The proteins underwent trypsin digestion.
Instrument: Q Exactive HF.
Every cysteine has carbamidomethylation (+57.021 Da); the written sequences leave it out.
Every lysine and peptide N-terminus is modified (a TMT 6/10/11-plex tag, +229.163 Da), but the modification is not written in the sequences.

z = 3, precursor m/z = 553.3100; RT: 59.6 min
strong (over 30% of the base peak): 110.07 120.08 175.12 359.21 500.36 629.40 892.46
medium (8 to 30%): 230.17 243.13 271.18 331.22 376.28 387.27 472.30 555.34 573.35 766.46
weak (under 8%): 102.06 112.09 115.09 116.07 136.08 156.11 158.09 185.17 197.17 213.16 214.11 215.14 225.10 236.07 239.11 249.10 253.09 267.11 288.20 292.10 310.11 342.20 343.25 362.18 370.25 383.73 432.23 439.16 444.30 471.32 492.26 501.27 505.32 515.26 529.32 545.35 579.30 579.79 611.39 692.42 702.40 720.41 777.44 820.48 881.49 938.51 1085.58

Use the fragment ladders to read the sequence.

The precursor appears at m/z 553.3100 with charge 3+; its neutral mass is 1656.908 Da.

y ladder from the C-terminus, baseline water + proton = 19.018:
y1 175.12: +156.10 = R
y2 288.20: +113.08 = L/I
y3 387.27: +99.07 = V
y4 500.36: +113.09 = L/I
y5 629.40: +129.04 = E
y6 766.46: +137.06 = H
y7 881.49: +115.03 = D
y8 938.51: +57.02 = G
y9 1085.58: +147.07 = F
Step from the final y ion to the whole peptide (MH+): 572.34 = a gap (residues unknown)

b series read N-terminus first; origin at a proton (1.007):
b1 359.21: +358.20 = E with the terminal +229.16
b2 472.30: +113.09 = L/I
b3 573.35: +101.05 = T
b4 720.41: +147.06 = F
b5 777.44: +57.03 = G
b6 892.46: +115.02 = D

ELTFGDHELVIR is the matched peptide, and its calculated mass is 1656.904 Da. These steps cannot tell L from I.

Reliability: 0.99
Matched peaks: 102.06 imm E, 110.07 imm H, 112.09 imm R-NH3, 120.08 imm F, 158.09 y1-NH3, 175.12 y1, 185.17 LV-CO internal, 213.16 LV internal, 215.14 LT internal, 225.10 DH-CO internal, 230.17 whole tag, 239.11 HE-CO internal, 243.13 EL internal, 249.10 HE-H2O internal, 253.09 DH internal, 267.11 HE internal, 271.18 y2-NH3, 288.20 y2, 310.11 GDH internal, 331.22 a1, 342.20 ELV internal, 359.21 b1, 370.25 y3-NH3, 383.73 y6++, 387.27 y3, 439.16 GDHE internal, 444.30 a2, 472.30 b2, 500.36 y4, 515.26 b7++, 545.35 a3, 555.34 b3-H2O, 573.35 b3, 579.79 b8++, 611.39 y5-H2O, 629.40 y5, 692.42 a4, 702.40 b4-H2O, 720.41 b4, 766.46 y6, 777.44 b5, 881.49 y7, 892.46 b6, 938.51 y8, 1085.58 y9